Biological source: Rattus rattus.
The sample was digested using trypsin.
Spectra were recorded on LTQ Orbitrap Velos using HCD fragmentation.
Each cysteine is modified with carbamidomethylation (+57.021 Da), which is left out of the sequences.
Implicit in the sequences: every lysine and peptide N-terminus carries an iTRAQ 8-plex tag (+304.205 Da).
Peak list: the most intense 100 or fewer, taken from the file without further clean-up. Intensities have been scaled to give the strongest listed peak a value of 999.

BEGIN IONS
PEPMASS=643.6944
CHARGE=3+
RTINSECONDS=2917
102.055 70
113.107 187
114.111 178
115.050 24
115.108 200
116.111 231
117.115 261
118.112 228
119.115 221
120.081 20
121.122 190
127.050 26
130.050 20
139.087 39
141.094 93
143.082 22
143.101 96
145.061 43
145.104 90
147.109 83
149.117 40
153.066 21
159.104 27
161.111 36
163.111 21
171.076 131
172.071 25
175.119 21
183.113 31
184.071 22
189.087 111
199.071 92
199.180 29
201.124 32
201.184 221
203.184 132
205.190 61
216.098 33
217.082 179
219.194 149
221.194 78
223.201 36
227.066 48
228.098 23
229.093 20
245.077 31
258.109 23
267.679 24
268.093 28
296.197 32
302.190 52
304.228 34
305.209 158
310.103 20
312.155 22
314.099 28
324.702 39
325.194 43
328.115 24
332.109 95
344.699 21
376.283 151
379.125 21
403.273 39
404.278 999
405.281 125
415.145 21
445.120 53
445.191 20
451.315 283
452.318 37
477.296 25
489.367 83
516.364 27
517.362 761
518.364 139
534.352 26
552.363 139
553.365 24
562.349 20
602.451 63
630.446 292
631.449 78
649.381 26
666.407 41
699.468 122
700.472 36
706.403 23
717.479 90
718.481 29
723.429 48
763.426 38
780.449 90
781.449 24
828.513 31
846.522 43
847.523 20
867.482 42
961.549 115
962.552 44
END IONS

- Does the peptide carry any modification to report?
  No, nothing to report.

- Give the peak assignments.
  - y1 +K, 451.315
- y2 +T, 552.363
- y3 +N, 666.407
- y4 +G, 723.429
- y5 +G, 780.449
- y6 +S, 867.482
- b1 +V, 404.278
- b2 +L, 517.362
- b3 +L, 630.446
- b4 +S, 717.479
- b5 +E, 846.522
- b6 +D, 961.549
- y2-H2O, 534.352
- y2-H2O(2+), 267.679
- y3-NH3, 649.381
- y3-H2O(2+), 324.702
- y3-NH3(2+), 325.194
- y4-NH3, 706.403
- b4-H2O, 699.468
- b5-H2O, 828.513
- a1, 376.283
- a2, 489.367
- a3, 602.451
- int GG, 115.050
- int SG-H2O, 127.050
- int SG, 145.061
- int TS-H2O, 171.076
- int GN, 172.071
- int LS-H2O, 183.113
- int TS, 189.087
- int SE-H2O, 199.071
- int LS, 201.124
- int NT, 216.098
- int SE, 217.082
- int ED-H2O, 227.066
- int GGN, 229.093
- int ED, 245.077
- int SED-H2O, 314.099
- int SED, 332.109
- int LSED, 445.191
- immonium E, 102.055
- intact tag, 305.209
- reporter ion, 113.107
- reporter ion, 114.111
- reporter ion, 115.108
- reporter ion, 116.111
- reporter ion, 117.115
- reporter ion, 118.112
- reporter ion, 119.115
- reporter ion, 121.122
- b1 13C, 405.281
- y1 13C, 452.318
- b2 13C, 518.364
- y2 13C, 553.365
- b3 13C, 631.449
- b4-H2O 13C, 700.472
- b4 13C, 718.481
- y5 13C, 781.449
- b5 13C, 847.523
- b6 13C, 962.552

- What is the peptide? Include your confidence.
  VLLSEDTSGGNTK (prob. 0.99)

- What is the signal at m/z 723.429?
  m/z 723.429 corresponds to y4, i.e. the last 4 residues (GNTK), charge 1+.

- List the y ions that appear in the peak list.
  y1, y2, y3, y4, y5 and y6.

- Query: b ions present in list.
  b1, b2, b3, b4, b5 and b6.